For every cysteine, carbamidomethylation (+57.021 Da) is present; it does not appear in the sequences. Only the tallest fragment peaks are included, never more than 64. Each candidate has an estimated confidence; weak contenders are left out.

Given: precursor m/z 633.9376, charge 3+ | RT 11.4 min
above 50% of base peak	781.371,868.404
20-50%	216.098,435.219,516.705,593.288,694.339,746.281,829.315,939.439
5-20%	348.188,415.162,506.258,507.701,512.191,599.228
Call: HSSSMSETNASSTSASSNK (99%)
Chemical formula: C71H118N24O35S
Mass error: -0.1 ppm
Bond coverage: 9 of 18
Observed mass: 1898.791 Da
Order not shown by the fragments: H1-E7, T8-N9, S17-K19
Fragment annotation:
y3	348.188
y4	435.219
y5	506.258
y6	593.288
y7	694.339
y8	781.371
y9	868.404
y10	939.439
b7	746.281
b10++	516.705
b5-H2O	512.191
b6-H2O	599.228
b8-H2O	829.315
b8-H2O++	415.162
b10-H2O++	507.701
int TN	216.098

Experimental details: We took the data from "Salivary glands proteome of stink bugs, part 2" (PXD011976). Organism: Nezara viridula. Sample conditions: material: salivary glands; sex and stage: mature female; extract: soluble protein extract, trypsin digest. Digestion of the proteins employed trypsin. Instrument for these spectra: Q Exactive Plus.